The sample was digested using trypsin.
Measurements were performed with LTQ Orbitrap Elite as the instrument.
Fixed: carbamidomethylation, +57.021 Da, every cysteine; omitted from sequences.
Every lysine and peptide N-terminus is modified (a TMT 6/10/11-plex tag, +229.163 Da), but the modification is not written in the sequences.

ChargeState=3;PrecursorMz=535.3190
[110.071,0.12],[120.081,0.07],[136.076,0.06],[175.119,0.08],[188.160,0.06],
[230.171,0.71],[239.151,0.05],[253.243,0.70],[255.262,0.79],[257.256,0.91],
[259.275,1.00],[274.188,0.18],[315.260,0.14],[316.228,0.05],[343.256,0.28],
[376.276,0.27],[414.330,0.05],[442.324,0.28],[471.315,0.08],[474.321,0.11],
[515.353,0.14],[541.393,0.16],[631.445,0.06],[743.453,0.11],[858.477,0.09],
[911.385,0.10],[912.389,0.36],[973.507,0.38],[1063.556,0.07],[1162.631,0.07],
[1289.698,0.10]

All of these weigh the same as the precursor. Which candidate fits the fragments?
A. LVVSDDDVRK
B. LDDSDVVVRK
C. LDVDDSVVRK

Candidate A, LVVSDDDVRK.

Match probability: 0.99
Peak assignments: 230.171 cleaved tag, 315.260 a1+, 316.228 y3++, 343.256 b1+, 376.276 y1+, 414.330 a2+, 442.324 b2+, 515.353 y2-NH3+, 541.393 b3+, 631.445 y3+, 743.453 b5+, 858.477 b6+, 973.507 b7+, 1063.556 y7+, 1162.631 y8+